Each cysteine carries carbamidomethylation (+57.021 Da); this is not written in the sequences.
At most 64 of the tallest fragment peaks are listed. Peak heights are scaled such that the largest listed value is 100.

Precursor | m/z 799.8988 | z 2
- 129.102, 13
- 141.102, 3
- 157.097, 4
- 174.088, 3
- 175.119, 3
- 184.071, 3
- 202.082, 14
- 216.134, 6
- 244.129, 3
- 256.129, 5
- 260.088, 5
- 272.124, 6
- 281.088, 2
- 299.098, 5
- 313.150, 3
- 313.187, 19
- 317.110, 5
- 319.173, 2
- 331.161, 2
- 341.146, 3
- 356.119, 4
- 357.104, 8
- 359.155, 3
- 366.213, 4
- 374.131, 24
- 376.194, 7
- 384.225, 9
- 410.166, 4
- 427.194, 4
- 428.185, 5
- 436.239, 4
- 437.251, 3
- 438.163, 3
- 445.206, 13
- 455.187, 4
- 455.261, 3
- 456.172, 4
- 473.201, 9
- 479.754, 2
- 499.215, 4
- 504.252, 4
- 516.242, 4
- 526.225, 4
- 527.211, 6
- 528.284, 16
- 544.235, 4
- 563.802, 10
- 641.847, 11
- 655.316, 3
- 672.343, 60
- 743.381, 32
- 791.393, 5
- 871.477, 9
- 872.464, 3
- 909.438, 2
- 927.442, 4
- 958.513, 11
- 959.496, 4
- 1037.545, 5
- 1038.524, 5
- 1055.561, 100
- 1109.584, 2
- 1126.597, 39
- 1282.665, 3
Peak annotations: y1 +R = 175.119; y3 +SG = 319.173; y4 +G = 376.194; y5 +Q = 504.252; y7 +PA = 672.343; y8 +A = 743.381; y9 +K = 871.477; y9++ = 436.239; y10 +S = 958.513; y10++ = 479.754; y11 +P = 1055.561; y11++ = 528.284; y12 +A = 1126.597; y12++ = 563.802; y14++ +GV = 641.847; b2 +NS = 202.082; b3 +D = 317.110; b4 +G = 374.131; b5 +V = 473.201; b6 +A = 544.235; y7-NH3 = 655.316; y11-H2O = 1037.545; y11-NH3 = 1038.524; b2-H2O = 184.071; b3-H2O = 299.098; b4-H2O = 356.119; b4-NH3 = 357.104; b5-H2O = 455.187; b5-NH3 = 456.172; b6-H2O = 526.225; b6-NH3 = 527.211; b10-H2O = 909.438; a2 = 174.088; a5 = 445.206; a6 = 516.242; parent-NH3++ = 791.393; internal GV-CO = 129.102; internal GV = 157.097; internal SK = 216.134; internal APS = 256.129; internal SDG = 260.088; internal DGV = 272.124; internal PSK = 313.187; internal SDGV = 359.155; internal APSK = 384.225
Best match: NSDGVAPSKAPAQGSGR
Confidence: near certain, 99%
Competing matches: none close
Modifications: none; Chemical formula: C64H107N23O25; Monoisotopic mass: 1597.7808 Da; Error: +1.4 ppm; Cleavages seen: 13 of 16; Source protein: Hyaluronan/mRNA-binding protein domain-containing protein (NCU00225, Q7RZY6); Protein positions: 40-56; Species: Neurospora crassa

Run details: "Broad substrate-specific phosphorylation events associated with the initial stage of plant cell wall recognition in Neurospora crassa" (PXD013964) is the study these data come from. Species of origin: Neurospora crassa. The peptides come from proteins digested with trypsin. Acquired on Q Exactive.